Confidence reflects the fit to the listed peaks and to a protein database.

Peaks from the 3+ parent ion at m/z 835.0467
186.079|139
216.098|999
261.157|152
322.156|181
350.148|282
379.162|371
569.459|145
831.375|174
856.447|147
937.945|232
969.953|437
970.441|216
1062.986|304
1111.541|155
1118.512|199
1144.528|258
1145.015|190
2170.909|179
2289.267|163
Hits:
1. SQYWYNSDILDM[+15.9949]DVRNPENK [0.90]
Modified residues: oxidation on M12; Chemical formula: C108H159N29O38S; Calculated mass: 2502.1122 Da; Mass error: +2.4 ppm; Cleavages seen: 6 of 19; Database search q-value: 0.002; Protein: Vitellogenin (RvY_01073-1, A0A1D1UL42); Position in protein: 1485-1504; Taxon: Ramazzottius varieornatus; Residues the ladder does not order: S1-Q2, Y5-D11, M12-D13, V14-E18, N19-K20
Annotated peaks:
mz,ion
216.098,b2
261.157,y2
322.156,internal YW-CO
350.148,internal YW
379.162,b3
856.447,y7
937.945,y16-CH4SO^2
969.953,y16^2
1062.986,y17^2
1118.512,y9
1144.528,y18^2

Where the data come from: The study's record names Ramazzottius varieornatus and Hypsibius exemplaris. Conditions of this sample: material: storage cells; treatment: starved 48 h. Enzyme: trypsin. Acquired on Orbitrap Exploris 480 with HCD.